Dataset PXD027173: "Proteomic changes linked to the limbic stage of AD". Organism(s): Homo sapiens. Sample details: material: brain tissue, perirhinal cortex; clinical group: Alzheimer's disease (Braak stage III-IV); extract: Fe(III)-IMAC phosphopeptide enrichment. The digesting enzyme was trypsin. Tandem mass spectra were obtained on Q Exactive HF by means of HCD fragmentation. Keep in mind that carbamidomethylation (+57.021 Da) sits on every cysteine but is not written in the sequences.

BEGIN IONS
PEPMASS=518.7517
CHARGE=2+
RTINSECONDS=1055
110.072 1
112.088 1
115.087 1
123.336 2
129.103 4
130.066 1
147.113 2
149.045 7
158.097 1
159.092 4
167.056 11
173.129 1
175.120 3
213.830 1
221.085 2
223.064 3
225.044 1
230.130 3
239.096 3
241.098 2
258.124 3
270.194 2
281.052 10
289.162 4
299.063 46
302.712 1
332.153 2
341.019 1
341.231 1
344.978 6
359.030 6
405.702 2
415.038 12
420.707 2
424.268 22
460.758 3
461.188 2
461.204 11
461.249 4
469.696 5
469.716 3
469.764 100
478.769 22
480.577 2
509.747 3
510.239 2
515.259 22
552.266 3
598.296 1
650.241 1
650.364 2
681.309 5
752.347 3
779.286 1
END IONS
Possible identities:
1. RLAT(ph)PEGGR - confident
Monoisotopic mass: 1035.4863 Da; Precursor mass error: +2.5 ppm; Matched intensity: 44%; Bond coverage: 5 of 8; From protein: Adhesion G protein-coupled receptor A1 (ADGRA1, Q86SQ6); Location: 220-228; Measured neutral mass: 1035.489 Da
Peaks accounted for: 112.088 is Imm-R-NH3 | 175.120 is y1+ | 270.194 is b2+ | 289.162 is y3+ | 341.231 is b3+ | 424.268 is b4-H3PO4+ | 469.764 is p-H3PO4++ | 509.747 is p-H2O++ | 510.239 is p-NH3++ | 515.259 is y5+ | 598.296 is y6-H3PO4+ | 650.364 is b6-H3PO4+